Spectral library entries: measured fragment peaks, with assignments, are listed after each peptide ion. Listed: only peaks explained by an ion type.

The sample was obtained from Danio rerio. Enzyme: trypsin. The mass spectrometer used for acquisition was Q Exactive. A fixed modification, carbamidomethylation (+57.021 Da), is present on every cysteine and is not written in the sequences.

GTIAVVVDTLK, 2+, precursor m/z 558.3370
[84.081,6] immonium K-NH3
[86.097,100] immonium L/I
[129.102,10] y_1-H2O+
[130.086,4] y_1-NH3+
[131.081,3] a_2+
[141.065,5] b_2-H2O+
[143.118,5] internal AV-CO
[147.112,8] y_1+
[157.133,5] internal IA-CO
[159.076,4] b_2+
[171.112,4] internal AV
[171.148,3] internal VV-CO
[185.128,8] internal IA
[187.143,3] internal TI-CO
[197.128,4] internal TI-H2O
[199.143,3] internal VV
[215.138,3] internal TI
[217.080,2] internal DT
[254.149,17] b_3-H2O+
[260.196,4] y_2+
[270.180,3] internal AVV
[272.158,6] b_3+
[298.139,3] internal VDT-H2O
[314.170,2] internal VVD
[316.150,3] internal VDT
[343.199,4] b_4+
[361.244,5] y_3+
[415.218,3] internal VVDT
[476.269,5] y_4+
[575.338,7] y_5+
[674.406,10] y_6+
[773.474,9] y_7+
[844.511,10] y_8+
Confidence: firm, 99%

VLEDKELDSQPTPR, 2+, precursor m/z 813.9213
[175.119,22] y_1+
[185.165,79] a_2+
[213.159,61] b_2+
[272.170,32] y_2+
[358.161,11] internal LED
[373.172,19] internal EDK
[470.269,43] y_4+
[585.812,24] y_10++
[685.364,84] y_6+
[707.844,9] y_12++
[714.361,12] b_6+
[764.383,9] y_13++
[800.386,59] y_7+
[913.477,93] y_8+
[1042.511,100] y_9+
[1170.612,9] y_10+
[1285.637,28] y_11+
[1414.684,19] y_12+
Confidence: firm, 99%

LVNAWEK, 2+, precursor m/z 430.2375
[72.082,40] immonium V
[84.045,2] immonium E-H2O
[84.081,3] immonium K-NH3
[86.097,100] immonium L/I
[87.055,1] immonium N
[102.055,2] immonium E
[129.102,7] y_1-H2O+
[130.086,4] y_1-NH3+
[147.113,7] y_1+
[158.092,3] internal NA-CO
[159.091,22] immonium W
[185.164,56] a_2+
[186.087,8] internal NA
[213.159,9] b_2+
[214.118,3] internal VN
[258.122,2] internal AW
[258.145,6] y_2-H2O+
[276.155,9] y_2+
[285.155,4] internal VNA
[316.129,3] internal WE
[372.166,9] internal NAW
[462.233,9] y_3+
[501.208,3] internal NAWE
[533.271,5] y_4+
[630.290,3] y_5-NH3+
[647.313,11] y_5+
[746.380,2] y_6+
Confidence: firm, 99%